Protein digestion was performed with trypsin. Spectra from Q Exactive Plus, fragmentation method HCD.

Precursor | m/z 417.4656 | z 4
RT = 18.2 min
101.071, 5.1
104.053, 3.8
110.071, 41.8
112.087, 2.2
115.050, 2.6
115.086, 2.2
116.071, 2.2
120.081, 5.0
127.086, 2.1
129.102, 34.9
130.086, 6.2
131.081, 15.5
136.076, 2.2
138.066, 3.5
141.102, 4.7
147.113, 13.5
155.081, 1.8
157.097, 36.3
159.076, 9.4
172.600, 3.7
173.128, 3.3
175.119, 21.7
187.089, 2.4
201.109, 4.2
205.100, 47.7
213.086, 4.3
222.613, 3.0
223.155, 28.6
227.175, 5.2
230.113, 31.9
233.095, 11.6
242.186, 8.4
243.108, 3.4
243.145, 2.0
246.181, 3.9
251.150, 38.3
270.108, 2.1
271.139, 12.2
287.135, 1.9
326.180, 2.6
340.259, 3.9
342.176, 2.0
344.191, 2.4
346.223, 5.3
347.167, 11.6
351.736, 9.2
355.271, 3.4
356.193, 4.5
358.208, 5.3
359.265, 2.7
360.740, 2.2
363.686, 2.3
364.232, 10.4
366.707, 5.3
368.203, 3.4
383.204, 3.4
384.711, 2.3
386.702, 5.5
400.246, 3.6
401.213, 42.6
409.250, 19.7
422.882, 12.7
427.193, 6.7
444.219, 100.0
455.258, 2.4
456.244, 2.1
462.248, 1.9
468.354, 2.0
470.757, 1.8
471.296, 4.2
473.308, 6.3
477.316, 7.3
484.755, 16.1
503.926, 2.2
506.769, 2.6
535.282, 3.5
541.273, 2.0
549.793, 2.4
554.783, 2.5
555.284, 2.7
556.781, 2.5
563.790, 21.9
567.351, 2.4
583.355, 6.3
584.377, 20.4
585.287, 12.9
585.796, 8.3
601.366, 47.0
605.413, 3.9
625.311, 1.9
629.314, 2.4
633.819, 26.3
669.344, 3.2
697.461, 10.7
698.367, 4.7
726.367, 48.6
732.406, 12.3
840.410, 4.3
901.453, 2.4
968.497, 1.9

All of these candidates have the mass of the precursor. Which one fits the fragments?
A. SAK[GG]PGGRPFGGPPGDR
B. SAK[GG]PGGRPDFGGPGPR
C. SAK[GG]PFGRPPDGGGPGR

(A)
Matched b and y ions by option: 18 for A, 10 for B and 7 for C.

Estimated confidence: very high
Interpreted peaks: 112.087 immonium R-NH3; 120.081 immonium F; 131.081 a2; 159.076 b2; 175.119 y1; 201.109 b3^2; 222.613 y4^2; 270.108 PGD internal; 271.139 y5^2; 347.167 y3; 368.203 PGGR internal; 383.204 b3-H2O; 384.711 b7^2; 401.213 b3; 422.882 y13^3; 427.193 y4-NH3; 444.219 y4; 506.769 b9^2; 535.282 b10^2; 541.273 y5; 554.783 b11-H2O^2; 555.284 b5; 556.781 y11^2; 563.790 b11^2; 585.287 y12^2; 625.311 y13-NH3^2; 633.819 y13^2